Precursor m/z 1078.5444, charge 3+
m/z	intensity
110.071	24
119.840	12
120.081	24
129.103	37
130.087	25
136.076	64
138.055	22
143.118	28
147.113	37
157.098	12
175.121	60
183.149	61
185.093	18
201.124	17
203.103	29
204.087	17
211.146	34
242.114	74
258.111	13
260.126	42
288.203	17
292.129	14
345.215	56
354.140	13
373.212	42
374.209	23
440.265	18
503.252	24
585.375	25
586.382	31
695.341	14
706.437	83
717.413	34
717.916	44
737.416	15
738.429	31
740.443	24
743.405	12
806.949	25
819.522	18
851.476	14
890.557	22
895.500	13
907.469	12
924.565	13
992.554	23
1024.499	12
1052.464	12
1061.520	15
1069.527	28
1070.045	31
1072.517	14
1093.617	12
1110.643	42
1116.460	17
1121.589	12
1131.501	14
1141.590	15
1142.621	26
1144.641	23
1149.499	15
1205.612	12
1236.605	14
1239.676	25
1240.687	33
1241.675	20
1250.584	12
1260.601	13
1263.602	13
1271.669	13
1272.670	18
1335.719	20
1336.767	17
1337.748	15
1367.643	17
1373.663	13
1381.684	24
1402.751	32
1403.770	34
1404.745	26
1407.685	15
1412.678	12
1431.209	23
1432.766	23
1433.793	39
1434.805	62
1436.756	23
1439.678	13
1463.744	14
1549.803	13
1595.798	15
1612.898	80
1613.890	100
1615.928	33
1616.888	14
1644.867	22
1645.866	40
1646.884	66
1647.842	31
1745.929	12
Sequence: unidentified
Observed mass: 3232.611 Da

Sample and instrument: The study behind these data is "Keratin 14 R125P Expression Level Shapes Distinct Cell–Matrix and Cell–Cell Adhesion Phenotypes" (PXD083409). Sample species: Homo sapiens. The study asks how the expression level of the dominant keratin 14 R125P mutation, which causes epidermolysis bullosa simplex, reshapes the adhesome and matrisome. Integrin adhesion complexes were isolated from isogenic human keratinocyte lines expressing defined ratios of wild-type and mutant K14 and quantified by label-free spectral-count proteomics. Experimental condition: material: integrin adhesion complexes from keratinocytes; time: 72 h culture; extract: DTBP-crosslinked integrin adhesion complex isolation, in-gel trypsin digestion. Cleavage enzyme: trypsin. Spectra from Q Exactive HF.